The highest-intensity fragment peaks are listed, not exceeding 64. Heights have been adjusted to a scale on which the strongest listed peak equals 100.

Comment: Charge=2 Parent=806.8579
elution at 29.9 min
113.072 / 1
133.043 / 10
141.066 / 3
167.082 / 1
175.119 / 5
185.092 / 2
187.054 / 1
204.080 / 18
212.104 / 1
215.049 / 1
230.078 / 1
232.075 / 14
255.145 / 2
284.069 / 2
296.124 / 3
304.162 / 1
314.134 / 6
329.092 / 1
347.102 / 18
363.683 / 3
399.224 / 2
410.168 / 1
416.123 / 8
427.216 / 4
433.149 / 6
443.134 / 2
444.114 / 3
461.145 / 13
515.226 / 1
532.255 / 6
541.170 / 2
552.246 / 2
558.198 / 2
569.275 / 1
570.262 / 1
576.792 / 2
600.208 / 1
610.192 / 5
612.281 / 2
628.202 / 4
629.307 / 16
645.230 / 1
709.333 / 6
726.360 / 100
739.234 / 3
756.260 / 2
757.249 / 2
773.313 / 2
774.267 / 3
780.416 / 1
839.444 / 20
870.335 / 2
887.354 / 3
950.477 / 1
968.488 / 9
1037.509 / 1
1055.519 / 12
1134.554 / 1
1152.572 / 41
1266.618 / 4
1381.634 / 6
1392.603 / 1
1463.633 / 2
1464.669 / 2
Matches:
#1 C[+57.0215]ADNPSELPPPMER (99%)
Chemical formula: C66H105N19O24S2; Theoretical neutral mass: 1611.7021 Da; Precursor error: -0.5 ppm; Share of listed intensity explained: 89%; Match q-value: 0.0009; Protein match: Segment polarity protein dishevelled homolog DVL-3 (DVL3, Q92997); Species: Homo sapiens; Termini: one end was not made by the enzyme; Order not shown by the fragments: C1-A2, P11-M12
Fragment matches:
a1+ 133.043
internal-PS-H2O 167.082
y1+ 175.119
internal-PS 185.092
a2+ 204.080
internal-NP 212.104
internal-DN 230.078
b2+ 232.075
internal-PSE-H2O 296.124
y2+ 304.162
internal-PSE 314.134
b3-H2O+ 329.092
b3+ 347.102
internal-PSEL 427.216
a4+ 433.149
b4-H2O+ 443.134
b4-NH3+ 444.114
b4+ 461.145
y4-NH3+ 515.226
y4+ 532.255
b5-NH3+ 541.170
internal-PPPME 552.246
b5+ 558.198
y10++ 576.792
y5-NH3+ 612.281
b6-NH3+ 628.202
y5+ 629.307
b6+ 645.230
y6-NH3+ 709.333
y6+ 726.360
b7-H2O+ 756.260
b7-NH3+ 757.249
b7+ 774.267
y7+ 839.444
b8-NH3+ 870.335
b8+ 887.354
y8-H2O+ 950.477
y8+ 968.488
y9-H2O+ 1037.509
y9+ 1055.519
y10-H2O+ 1134.554
y10+ 1152.572
y11+ 1266.618
y12+ 1381.634

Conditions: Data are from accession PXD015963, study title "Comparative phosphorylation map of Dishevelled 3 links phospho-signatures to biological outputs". Organism: Homo sapiens. Conditions of this sample: strain: HEK293T; material: cells, anti-FLAG immunoprecipitate (DVL3 gel band); genotype: FLAG-DVL3 overexpression; treatment: CK2α co-expression; extract: unenriched digest. The protease here was trypsin. Mass spectrometer: LTQ Orbitrap Elite. Fragmentation method: HCD.